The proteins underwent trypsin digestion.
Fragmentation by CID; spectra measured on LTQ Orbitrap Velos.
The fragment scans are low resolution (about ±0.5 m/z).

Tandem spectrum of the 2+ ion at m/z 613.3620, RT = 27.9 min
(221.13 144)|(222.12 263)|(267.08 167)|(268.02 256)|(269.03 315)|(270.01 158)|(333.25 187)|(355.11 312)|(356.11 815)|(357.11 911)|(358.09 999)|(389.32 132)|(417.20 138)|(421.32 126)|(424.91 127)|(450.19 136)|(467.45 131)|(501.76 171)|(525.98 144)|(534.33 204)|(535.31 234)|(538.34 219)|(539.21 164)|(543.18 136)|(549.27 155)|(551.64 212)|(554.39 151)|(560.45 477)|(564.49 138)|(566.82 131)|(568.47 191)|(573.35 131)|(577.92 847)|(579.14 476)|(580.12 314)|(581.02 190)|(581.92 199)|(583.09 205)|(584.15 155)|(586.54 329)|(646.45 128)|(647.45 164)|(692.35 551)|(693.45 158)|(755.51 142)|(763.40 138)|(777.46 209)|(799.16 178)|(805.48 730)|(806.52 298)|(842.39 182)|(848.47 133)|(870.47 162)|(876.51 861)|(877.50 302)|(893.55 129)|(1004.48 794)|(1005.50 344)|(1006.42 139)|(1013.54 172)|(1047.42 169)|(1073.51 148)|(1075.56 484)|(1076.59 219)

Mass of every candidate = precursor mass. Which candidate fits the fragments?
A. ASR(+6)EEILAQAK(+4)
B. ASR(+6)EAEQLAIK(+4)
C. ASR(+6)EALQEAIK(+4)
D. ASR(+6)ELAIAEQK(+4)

A = ASR(+6)EEILAQAK(+4). b and y ions that find a matching peak: 14 for A, 6 for B, 5 for C and 5 for D.

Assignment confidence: 99%
Labelled peaks: 876.51 b8; 577.92 y10²⁺; 1004.48 b9; 805.48 b7; 692.35 b6; 1075.56 b10; 1005.50 b9 iso1; 877.50 b8 iso1; 806.52 b7 iso1; 222.12 y2; 1076.59 b10 iso1; 777.46 a7; 534.33 y5; 647.45 y6; 693.45 b6 iso1; 450.19 b4; 848.47 a8; 421.32 y4